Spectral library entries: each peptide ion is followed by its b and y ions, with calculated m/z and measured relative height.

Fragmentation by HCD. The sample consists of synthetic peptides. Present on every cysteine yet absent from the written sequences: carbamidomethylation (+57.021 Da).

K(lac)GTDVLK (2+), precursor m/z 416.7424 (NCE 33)
-----
147.113|999 = y1
260.197|461 = y2
575.340|421 = y5
474.292|177 = y4
258.145|177 = b2
359.265|166 = y3
-----

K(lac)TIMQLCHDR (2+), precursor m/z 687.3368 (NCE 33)
-----
175.119|999 = y1
415.255|979 = b3
302.171|929 = b2
427.205|523 = y3
290.146|307 = y2
-----

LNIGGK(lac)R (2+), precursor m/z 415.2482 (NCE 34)
-----
489.278|999 = y4
602.362|619 = y5
228.134|440 = b2
175.119|363 = y1
716.405|331 = y6
432.257|293 = y3
375.235|67 = y2
341.218|13 = b3
301.685|10 = y5^2
-----